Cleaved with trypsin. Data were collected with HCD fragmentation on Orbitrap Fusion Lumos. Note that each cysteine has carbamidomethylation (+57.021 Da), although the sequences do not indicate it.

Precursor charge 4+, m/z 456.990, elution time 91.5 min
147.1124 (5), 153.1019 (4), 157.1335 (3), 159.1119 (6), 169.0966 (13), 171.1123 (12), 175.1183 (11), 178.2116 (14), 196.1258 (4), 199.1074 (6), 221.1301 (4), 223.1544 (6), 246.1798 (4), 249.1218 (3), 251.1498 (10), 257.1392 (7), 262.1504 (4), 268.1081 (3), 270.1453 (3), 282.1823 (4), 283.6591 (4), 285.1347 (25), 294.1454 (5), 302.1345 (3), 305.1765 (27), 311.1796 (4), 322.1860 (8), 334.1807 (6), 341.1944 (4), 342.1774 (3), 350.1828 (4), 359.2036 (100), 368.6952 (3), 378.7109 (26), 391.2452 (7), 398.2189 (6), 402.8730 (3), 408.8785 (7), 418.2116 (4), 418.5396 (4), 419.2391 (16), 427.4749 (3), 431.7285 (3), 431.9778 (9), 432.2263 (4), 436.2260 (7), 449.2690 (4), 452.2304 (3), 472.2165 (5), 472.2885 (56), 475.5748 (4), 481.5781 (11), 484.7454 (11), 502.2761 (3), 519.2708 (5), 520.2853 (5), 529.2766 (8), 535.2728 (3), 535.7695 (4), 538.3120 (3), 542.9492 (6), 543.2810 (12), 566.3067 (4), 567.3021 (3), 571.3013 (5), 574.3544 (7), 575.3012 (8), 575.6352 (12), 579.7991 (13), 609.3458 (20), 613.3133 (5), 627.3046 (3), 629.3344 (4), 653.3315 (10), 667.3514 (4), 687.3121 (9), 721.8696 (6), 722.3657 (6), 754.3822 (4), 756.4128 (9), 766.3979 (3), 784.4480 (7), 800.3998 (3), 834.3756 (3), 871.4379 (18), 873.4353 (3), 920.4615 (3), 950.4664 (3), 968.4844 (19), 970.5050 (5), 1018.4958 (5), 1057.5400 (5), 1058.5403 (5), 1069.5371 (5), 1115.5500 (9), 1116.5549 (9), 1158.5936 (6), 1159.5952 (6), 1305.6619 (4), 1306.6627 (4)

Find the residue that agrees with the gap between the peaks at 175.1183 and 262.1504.
The spacing of 87.0321 matches serine (S), whose residue mass is 87.0320.

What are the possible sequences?
1. TPALHFTSVDFHLPSR (near certain, 99%)

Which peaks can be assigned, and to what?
[(169.0966, "int(PA)"), (171.1123, "a2+"), (175.1183, "y1+"), (199.1074, "b2+"), (221.1301, "int(FT-CO)"), (223.1544, "int(LH-CO)"), (249.1218, "int(FT)"), (251.1498, "int(LH)"), (257.1392, "int(HF-CO)"), (262.1504, "y2+"), (270.1453, "b3+"), (282.1823, "int(PAL)"), (285.1347, "int(HF)"), (302.1345, "int(SVD)"), (305.1765, "y5++"), (322.1860, "int(ALH)"), (334.1807, "b6++"), (341.1944, "y3-H2O+"), (342.1774, "y3-NH3+"), (359.2036, "y3+"), (378.7109, "y6++"), (398.2189, "int(LHF)"), (419.2391, "int(PALH)"), (431.7285, "y15++++"), (436.2260, "y7++"), (472.2885, "y4+"), (481.5781, "y12+++"), (502.2761, "b5-H2O+"), (519.2708, "y13+++"), (520.2853, "b5+"), (529.2766, "y9++"), (535.2728, "b10++"), (535.7695, "b10++ isotope"), (542.9492, "y14+++"), (543.2810, "y14+++ isotope"), (566.3067, "int(PALHF)"), (575.3012, "y15+++"), (575.6352, "y15+++ isotope"), (579.7991, "y10++"), (609.3458, "y5+"), (653.3315, "y11++"), (667.3514, "b6+"), (721.8696, "y12++"), (722.3657, "y12++ isotope"), (756.4128, "y6+"), (871.4379, "y7+"), (970.5050, "y8+"), (1057.5400, "y9+"), (1058.5403, "y9+ isotope"), (1069.5371, "b10+"), (1158.5936, "y10+"), (1159.5952, "y10+ isotope"), (1305.6619, "y11+"), (1306.6627, "y11+ isotope")]